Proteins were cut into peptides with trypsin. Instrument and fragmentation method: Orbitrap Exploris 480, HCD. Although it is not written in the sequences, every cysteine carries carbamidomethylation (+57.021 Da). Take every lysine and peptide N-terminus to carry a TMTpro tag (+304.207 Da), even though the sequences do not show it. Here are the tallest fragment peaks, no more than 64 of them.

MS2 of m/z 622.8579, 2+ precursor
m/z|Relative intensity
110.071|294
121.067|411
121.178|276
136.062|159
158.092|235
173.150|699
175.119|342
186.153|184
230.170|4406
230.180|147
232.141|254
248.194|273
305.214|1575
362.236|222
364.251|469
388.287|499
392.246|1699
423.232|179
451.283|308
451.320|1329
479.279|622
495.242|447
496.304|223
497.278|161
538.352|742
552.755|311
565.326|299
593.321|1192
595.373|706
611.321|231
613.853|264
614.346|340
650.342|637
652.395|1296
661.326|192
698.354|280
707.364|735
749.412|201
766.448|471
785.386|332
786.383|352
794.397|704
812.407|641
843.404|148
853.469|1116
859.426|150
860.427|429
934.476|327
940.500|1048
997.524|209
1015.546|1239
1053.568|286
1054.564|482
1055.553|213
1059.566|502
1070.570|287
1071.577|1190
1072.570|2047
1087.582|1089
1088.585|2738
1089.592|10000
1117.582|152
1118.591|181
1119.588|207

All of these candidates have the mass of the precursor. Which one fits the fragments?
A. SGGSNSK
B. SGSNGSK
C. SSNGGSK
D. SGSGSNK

Pick C, SSNGGSK. Count of matched b and y ions: 8 for A, 8 for B, 11 for C and 6 for D.

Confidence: 99%
Explained peaks: 305.214 intact tag | 364.251 a1 | 392.246 b1 | 451.283 a2 | 451.320 y1 | 479.279 b2 | 538.352 y2 | 565.326 a3 | 593.321 b3 | 595.373 y3 | 613.853 parent-18^2+ | 614.346 parent-17^2+ | 650.342 b4 | 652.395 y4 | 707.364 b5 | 749.412 y5-17 | 794.397 b6 | 853.469 y6